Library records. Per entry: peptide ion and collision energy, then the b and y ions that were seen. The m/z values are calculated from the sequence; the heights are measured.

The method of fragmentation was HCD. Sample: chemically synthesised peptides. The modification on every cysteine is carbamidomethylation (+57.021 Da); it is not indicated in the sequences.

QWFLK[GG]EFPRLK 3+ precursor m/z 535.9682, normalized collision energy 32
147.11 5 y1
257.18 7 y4 2+
260.20 2 y2
315.15 3 b2
330.71 11 y5 2+
395.23 3 y6 2+
416.30 4 y3
462.21 3 b3
513.35 100 y4
516.30 40 y7 2+
572.85 27 y8 2+
646.38 41 y9 2+
660.42 40 y5
730.40 5 b10 2+
739.42 8 y10 2+
789.46 51 y6
1031.60 9 y7
1144.68 2 y8

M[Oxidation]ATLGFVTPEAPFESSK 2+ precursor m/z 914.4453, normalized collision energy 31
147.11 3 y1
219.08 68 b2
234.14 3 y2
320.13 31 b3
321.18 12 y3
433.21 4 b4
450.22 7 y4
490.23 6 b5
496.24 4 y9 2+
597.29 3 y5
637.30 9 b6
694.34 81 y6
736.37 5 b7
765.38 33 y7
837.42 5 b8
894.42 6 y8
991.47 100 y9
1092.52 60 y10
1191.59 33 y11
1338.66 17 y12
1395.68 37 y13
1508.76 11 y14
1609.81 4 y15

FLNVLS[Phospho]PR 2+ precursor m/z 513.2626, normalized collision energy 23
175.12 4 y1
261.16 47 b2
272.17 16 y2
375.20 23 b3
383.19 8 y6 2+
439.17 13 y3
439.73 6 y7 2+
474.27 10 b4
552.25 34 y4
587.36 4 b5
651.32 12 y5
765.37 100 y6
878.45 7 y7

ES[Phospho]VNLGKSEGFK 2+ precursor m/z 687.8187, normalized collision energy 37
147.11 28 y1
294.18 11 y2
297.05 2 b2
351.20 31 y3
376.70 3 y7 2+
433.24 8 y8 2+
480.25 16 y4
490.26 10 y9 2+
539.80 2 y10 2+
567.28 52 y5
695.37 18 y6
752.39 100 y7
865.48 36 y8
979.52 32 y9

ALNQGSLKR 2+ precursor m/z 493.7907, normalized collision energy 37
175.12 43 y1
185.13 32 b2
280.68 2 y5 2+
299.17 8 b3
303.21 7 y2
344.71 5 y6 2+
401.73 17 y7 2+
416.30 5 y3
458.27 7 y8 2+
503.33 15 y4
560.35 100 y5
688.41 41 y6
802.45 88 y7

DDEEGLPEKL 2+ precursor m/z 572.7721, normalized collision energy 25
132.10 4 y1
231.06 19 b2
260.20 16 y2
360.10 15 b3
389.24 3 y3
457.75 3 y8 2+
486.29 100 y4
489.15 13 b4
507.22 1 b9 2+
546.17 9 b5
599.38 5 y5
656.40 29 y6
659.25 27 b6
756.30 1 b7
785.44 15 y7
885.35 4 b8
914.48 10 y8
1013.44 1 b9
1029.51 2 y9

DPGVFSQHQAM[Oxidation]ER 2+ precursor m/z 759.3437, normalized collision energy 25
175.12 3 y1
213.09 2 b2
270.11 7 b3
369.18 7 b4
451.20 1 y3
516.25 4 b5
522.23 2 y4
575.26 9 y9 2+
603.28 1 b6
624.79 3 y10 2+
650.29 4 y5
653.30 15 y11 2+
701.83 100 y12 2+
731.34 2 b7
787.35 6 y6
868.39 2 b8
915.41 2 y7
1002.44 7 y8
1149.51 9 y9

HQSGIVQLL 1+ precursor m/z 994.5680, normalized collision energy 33
132.10 3 y1
266.12 100 b2
353.16 15 b3
373.24 3 y3
410.18 28 b4
523.26 80 b5
622.33 57 b6
750.39 50 b7
863.47 26 b8

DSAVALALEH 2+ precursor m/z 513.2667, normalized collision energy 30
156.08 42 y1
203.07 19 b2
274.10 51 b3
285.12 27 y2
373.17 18 b4
398.20 21 y3
444.21 10 b5
469.24 38 y4
557.29 2 b6
582.32 40 y5
653.36 100 y6
752.43 31 y7
823.47 11 y8

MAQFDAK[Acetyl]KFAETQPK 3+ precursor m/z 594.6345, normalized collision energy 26
147.11 1 y1
203.08 20 b2
244.17 15 y2
331.14 13 b3
473.27 7 y4
474.76 7 y8 2+
478.21 2 b4
559.81 7 y9 2+
593.24 2 b5
595.33 22 y10 2+
602.31 9 y5
652.85 29 y11 2+
673.35 11 y6
726.38 100 y12 2+
790.41 92 y13 2+
820.42 14 y7
825.93 98 y14 2+
948.51 6 y8
1189.66 2 y10
1304.68 1 y11

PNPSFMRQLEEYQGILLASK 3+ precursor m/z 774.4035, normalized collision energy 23
212.10 70 b2
234.14 5 y2
305.18 5 y3
418.27 2 y4
531.35 2 y5
536.27 2 b9 2+
600.80 5 b10 2+
665.32 5 b11 2+
701.46 12 y7
746.85 5 b12 2+
810.88 8 b13 2+
829.51 5 y8
963.51 5 y16 2+
992.58 2 y9
1007.03 5 y17 2+
1055.55 100 y18 2+
1112.58 5 y19 2+

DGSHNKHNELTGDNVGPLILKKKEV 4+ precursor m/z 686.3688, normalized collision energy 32
118.09 12 y1
173.06 3 b2
211.14 14 y5 3+
247.13 2 y2
324.23 7 y8 3+
372.75 3 y6 2+
375.22 15 y3
388.68 3 b7 2+
397.15 8 b4
429.29 7 y7 2+
445.70 9 b8 2+
469.21 5 b13 3+
485.84 3 y8 2+
503.32 19 y4
507.22 6 b14 3+
510.22 33 b9 2+
534.36 28 y9 2+
559.25 6 b16 3+
562.87 34 y10 2+
566.76 32 b10 2+
617.28 19 b11 2+
631.41 22 y5
639.28 5 b6
645.79 11 b12 2+
703.31 35 b13 2+
744.50 30 y6
755.45 17 y14 2+
760.33 100 b14 2+
805.98 24 y15 2+
809.86 20 b15 2+
838.37 55 b16 2+
857.58 16 y7
862.52 15 y16 2+
943.44 9 b18 2+
970.67 6 y8
1019.43 4 b9
1067.72 10 y9
1124.74 11 y10

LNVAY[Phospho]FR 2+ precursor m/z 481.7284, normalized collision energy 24
175.12 3 y1
228.13 87 b2
318.63 2 y4 2+
322.19 8 y2
327.20 15 b3
368.16 11 y5 2+
398.24 2 b4
425.19 5 y6 2+
565.22 52 y3
636.25 100 y4
735.32 96 y5
849.37 29 y6